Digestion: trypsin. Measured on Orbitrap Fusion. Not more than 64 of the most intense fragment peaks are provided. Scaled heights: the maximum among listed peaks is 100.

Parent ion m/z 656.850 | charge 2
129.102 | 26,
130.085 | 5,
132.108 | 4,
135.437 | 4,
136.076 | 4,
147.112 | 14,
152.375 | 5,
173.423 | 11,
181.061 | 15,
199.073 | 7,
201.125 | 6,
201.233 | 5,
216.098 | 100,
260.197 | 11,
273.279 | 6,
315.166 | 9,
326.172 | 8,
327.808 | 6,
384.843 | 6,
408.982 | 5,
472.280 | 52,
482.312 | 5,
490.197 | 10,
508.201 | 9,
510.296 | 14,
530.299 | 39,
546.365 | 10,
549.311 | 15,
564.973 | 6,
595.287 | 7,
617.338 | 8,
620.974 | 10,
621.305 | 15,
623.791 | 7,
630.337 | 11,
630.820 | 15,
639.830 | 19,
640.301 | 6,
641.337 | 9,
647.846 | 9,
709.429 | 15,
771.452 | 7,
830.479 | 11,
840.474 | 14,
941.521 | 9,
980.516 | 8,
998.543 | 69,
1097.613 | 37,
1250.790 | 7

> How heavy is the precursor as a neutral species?
Taking the proton mass 1.00728 off the m/z and then multiplying by 2 gives 1311.685 Da.

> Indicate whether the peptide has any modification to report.
No modifications to list.

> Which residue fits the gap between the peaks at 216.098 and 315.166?
That is a gap of 99.068, so it matches valine (V) (residue mass 99.068).

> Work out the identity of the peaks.
y1 +K 147.112 | y5 546.365 | y6 +Y 709.429 | y7 +M 840.474 | y8 +T 941.521 | y9 +G 998.543 | y10 +V 1097.613 | y10++ 549.311 | b2 +SQ 216.098 | b3 +V 315.166 | y1-H2O 129.102 | y1-NH3 130.085 | y9-H2O 980.516 | b2-NH3 199.073 | precursor-H2O++ 647.846 | Y immonium 136.076

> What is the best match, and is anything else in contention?
* SQVGTMYGTLKK	99%

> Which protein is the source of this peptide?
NifU-like protein involved in Fe-S cluster formation (ABID13_005589, A0A3E2V2F5, Enterocloster citroniae), residues 149 to 160 (other genes whose proteins hold it: 2).

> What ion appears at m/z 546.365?
The peak at m/z 546.365 is assigned to y5, which represents the last 5 residues (GTLKK), charge 1+.

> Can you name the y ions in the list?
y1, y5, y6, y7, y8, y9 and y10.

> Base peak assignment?
m/z 216.098 is due to b2, that is, the first 2 residues (SQ), charge 1+.